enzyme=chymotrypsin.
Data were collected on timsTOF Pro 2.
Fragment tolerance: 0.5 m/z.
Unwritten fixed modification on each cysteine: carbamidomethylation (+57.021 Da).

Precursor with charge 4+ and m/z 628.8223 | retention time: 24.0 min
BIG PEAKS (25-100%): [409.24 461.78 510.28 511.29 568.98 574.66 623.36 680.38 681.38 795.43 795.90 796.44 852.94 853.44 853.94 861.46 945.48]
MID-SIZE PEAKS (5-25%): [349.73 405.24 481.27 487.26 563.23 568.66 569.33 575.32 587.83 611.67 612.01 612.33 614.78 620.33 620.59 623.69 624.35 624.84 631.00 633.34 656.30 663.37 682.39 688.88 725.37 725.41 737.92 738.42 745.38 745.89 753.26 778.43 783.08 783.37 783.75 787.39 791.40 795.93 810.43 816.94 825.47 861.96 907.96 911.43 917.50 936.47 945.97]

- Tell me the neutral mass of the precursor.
  2511.260 Da = 4 × (m/z − 1.00728).

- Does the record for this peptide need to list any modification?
  No, there is none to report.

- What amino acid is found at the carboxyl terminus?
  It is phenylalanine (F).

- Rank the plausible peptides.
  - SKHQTVQLPREGLDDQGLTKDF (prob. 99%)

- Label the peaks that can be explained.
    409.24 y3 +KDF
  510.28 y4 +T
  623.36 y5 +L
  680.38 y6 +G
  481.27 b4
  461.78 b8^2+
  737.92 b13^2+
  795.43 b14^2+ +D
  945.48 b17^2+ +DQG
  568.98 y15^3+ or b15^3+
  663.37 b6-18 or y6-17
  791.40 b7-18 or y7-17
  511.29 y4 iso1